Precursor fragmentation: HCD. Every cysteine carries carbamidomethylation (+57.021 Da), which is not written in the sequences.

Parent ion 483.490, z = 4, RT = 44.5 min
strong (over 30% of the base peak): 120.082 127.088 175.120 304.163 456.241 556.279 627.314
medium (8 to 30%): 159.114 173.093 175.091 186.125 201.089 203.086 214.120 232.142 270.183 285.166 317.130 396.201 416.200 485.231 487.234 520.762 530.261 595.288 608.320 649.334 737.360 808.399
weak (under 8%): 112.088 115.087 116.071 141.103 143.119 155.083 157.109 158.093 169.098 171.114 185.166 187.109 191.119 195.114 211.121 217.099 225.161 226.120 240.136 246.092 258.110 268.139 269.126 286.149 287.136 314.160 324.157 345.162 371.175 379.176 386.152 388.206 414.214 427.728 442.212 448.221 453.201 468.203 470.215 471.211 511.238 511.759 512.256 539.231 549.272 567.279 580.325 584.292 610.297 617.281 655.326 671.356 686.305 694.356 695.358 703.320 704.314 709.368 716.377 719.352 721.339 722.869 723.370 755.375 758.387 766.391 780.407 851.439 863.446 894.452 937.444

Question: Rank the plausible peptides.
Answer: AMNVAFSVAEGARPPEER, probability 90%

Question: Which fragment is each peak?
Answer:
- 304.16: y2
- 627.31: y5
- 175.12: y1
- 456.24: y8^2
- 556.28: y10^2
- 120.08: Imm-F
- 520.76: y9^2
- 186.13: internal NV-CO
- 175.09: a2
- 285.17: internal GAR
- 173.09: internal AE-CO
- 214.12: internal NV
- 201.09: internal AE
- 159.11: internal SV-CO
- 317.13: b3
- 530.26: y4
- 487.23: b5
- 416.20: b4
- 203.09: b2
- 649.33: y12^2
- 894.45: y8-NH3
- 414.21: internal EGAR
- 246.09: internal MN
- 314.16: y5^2
- 112.09: Imm-R-NH3
- 158.09: y1-NH3
- 758.39: y14^2
- 388.21: a4
- 286.15: y2-H2O
- 470.22: b5-NH3
- 287.14: y2-NH3
- 169.10: internal SV-H2O
- 704.31: b7-NH3
- 324.16: internal PPE
- 171.11: internal VA
- 723.37: y13^2 13C
- 143.12: internal VA-CO
- 511.76: y9-H2O^2
- 721.34: b7
- 453.20: internal PPEE
- 722.87: y13^2
- 187.11: internal SV
- 195.11: internal PP
- 258.11: internal AEG
- 157.11: y1-H2O
- 345.16: internal MNV
- 617.28: b6-NH3
- 766.39: y6-NH3
- 427.73: y7^2

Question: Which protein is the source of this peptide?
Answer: Matrilin-4 (MATN4, O95460), residues 120 to 137.

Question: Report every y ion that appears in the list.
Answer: y1, y2, y4, y5, y7, y8, y9, y10, y12, y13 and y14.

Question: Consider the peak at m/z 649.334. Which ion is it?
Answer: m/z 649.334 is assigned as y12^2, that is, the last 12 residues (SVAEGARPPEER), charge 2+.

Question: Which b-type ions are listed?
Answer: b2, b3, b4, b5 and b7.